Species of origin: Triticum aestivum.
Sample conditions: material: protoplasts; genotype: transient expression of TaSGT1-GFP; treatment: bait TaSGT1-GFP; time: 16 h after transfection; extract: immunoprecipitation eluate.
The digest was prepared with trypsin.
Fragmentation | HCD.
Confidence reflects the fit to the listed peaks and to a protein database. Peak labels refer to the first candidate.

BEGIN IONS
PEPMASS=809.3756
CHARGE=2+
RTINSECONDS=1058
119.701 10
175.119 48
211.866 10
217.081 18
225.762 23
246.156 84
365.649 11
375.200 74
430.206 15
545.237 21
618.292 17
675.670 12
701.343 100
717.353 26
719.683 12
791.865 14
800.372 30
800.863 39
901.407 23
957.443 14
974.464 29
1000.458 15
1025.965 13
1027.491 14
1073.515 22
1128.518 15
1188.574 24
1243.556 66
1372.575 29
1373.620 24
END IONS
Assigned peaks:
  175.119 y1
  246.156 y2
  375.200 y3
  618.292 y5
  717.353 y6
  974.464 y8
  1073.515 y9
  701.343 y12^2+
  217.081 b2
  430.206 b4
  545.237 b5
  901.407 b8
  1000.458 b9
  1128.518 b10
  1243.556 b11
  1372.575 b12
  957.443 y8-NH3
  800.372 precursor-H2O^2+
  800.863 precursor-NH3^2+
Shortlist:
1. SEGRDVQEVQDEAR: 99%
Modified residues: none | Molecular formula: C63H104N22O28 | Theoretical neutral mass: 1616.7390 Da | Backbone bonds with an ion: 10 of 13 | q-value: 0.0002 | Observed mass: 1616.737 Da